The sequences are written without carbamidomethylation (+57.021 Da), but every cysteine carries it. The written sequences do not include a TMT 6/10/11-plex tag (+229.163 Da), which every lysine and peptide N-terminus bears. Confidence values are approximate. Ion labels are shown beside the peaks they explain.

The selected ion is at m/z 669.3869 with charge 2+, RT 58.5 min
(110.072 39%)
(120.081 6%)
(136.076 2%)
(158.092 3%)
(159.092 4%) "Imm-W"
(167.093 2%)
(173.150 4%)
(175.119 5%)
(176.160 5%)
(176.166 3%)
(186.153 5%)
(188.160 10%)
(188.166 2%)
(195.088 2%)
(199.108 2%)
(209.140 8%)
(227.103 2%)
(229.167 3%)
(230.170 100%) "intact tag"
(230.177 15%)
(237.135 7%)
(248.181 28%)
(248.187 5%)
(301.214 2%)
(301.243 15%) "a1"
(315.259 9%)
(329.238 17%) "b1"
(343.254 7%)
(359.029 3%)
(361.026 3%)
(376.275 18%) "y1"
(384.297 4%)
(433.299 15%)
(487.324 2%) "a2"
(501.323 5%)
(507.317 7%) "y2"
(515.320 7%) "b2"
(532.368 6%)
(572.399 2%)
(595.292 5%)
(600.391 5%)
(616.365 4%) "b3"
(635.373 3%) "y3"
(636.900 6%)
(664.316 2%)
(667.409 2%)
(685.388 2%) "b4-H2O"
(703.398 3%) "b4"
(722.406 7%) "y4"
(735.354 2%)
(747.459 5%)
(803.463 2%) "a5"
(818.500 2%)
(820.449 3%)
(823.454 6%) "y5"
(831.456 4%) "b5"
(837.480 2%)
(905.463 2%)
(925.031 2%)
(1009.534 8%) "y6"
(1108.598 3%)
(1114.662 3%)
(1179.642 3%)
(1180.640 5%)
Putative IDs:
  VWTSQMK (0.99)
Modified residues: only the fixed ones; Molecular formula: C55[13C]8H102N12[15N]2O15S; Protein: 6-phosphofructo-2-kinase/fructose-2,6-bisphosphatase 4 (PFKFB4, Q16877); Organism: Homo sapiens; Observed mass: 1336.759 Da

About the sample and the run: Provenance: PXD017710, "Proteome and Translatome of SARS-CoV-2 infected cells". The biological source of the sample is Homo sapiens. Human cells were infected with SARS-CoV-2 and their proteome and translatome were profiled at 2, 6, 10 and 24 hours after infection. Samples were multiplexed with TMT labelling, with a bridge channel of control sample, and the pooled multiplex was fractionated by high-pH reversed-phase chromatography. Recorded for this sample: run type: fraction series; material: cells; fraction: 8. The proteins underwent trypsin digestion. These are HCD spectra acquired on Q Exactive HF.